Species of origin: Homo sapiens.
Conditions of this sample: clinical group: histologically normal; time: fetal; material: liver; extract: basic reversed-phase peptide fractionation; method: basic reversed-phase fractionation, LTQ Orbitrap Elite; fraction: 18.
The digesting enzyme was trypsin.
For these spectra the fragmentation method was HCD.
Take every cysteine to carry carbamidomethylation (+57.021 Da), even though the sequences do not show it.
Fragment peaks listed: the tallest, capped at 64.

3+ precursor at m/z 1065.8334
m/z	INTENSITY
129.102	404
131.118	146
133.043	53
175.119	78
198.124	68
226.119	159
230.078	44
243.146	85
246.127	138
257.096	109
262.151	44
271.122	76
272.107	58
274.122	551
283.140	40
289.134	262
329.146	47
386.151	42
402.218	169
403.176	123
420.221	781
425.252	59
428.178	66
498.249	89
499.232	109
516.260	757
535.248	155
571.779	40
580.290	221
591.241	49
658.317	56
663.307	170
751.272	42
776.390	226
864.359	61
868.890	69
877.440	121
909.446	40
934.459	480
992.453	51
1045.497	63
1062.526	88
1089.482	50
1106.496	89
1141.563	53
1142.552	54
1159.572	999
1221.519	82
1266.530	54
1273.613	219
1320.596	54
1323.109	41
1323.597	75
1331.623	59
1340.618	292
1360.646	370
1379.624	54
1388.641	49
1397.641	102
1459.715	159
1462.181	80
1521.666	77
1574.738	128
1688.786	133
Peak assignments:
175.119	y1 +R
262.151	y2 +S
420.221	y4 +GT
535.248	y5 +D
663.307	y6 +Q
776.390	y7 +L
877.440	y8 +T
934.459	y9 +G
1062.526	y10 +Q
1159.572	y11 +P
580.290	y11++
1273.613	y12 +N
1360.646	y13 +S
1459.715	y14 +V
1574.738	y15 +D
1688.786	y16 +N
1045.497	y19++ +CLK
1340.618	y24++
1397.641	y25++ +N
274.122	b2 +IC
402.218	b3 +K
516.260	b4 +N
1106.496	b9
1266.530	b10 +C
868.890	b14++
1388.641	b24++
1141.563	y11-H2O
1142.552	y11-NH3
571.779	y11-NH3++
1331.623	y24-H2O++
498.249	b4-H2O
499.232	b4-NH3
246.127	a2
198.124	internal-PQ-CO
226.119	internal-PQ
230.078	internal-ND
243.146	internal-KN
283.140	internal-PQG
289.134	internal-CK
329.146	internal-NDV
403.176	internal-CKN
428.178	internal-NPES
591.241	internal-PESNY
751.272	internal-PESNYC
133.043	imm C(cam)
Likeliest peptide: ICKNPESNYCLKNDVSNPQGTLQDGTSR
ID confidence: 99%
Modifications: only the fixed ones | Theoretical neutral mass: 3194.4721 Da | Intensity explained: 83% | Cleavages seen: 20 of 27 | Species: Homo sapiens | Precursor neutral mass: 3194.478 Da | Order not fixed by the main ion series: I1-C2, P5-Y9, L11-K12, G25-T26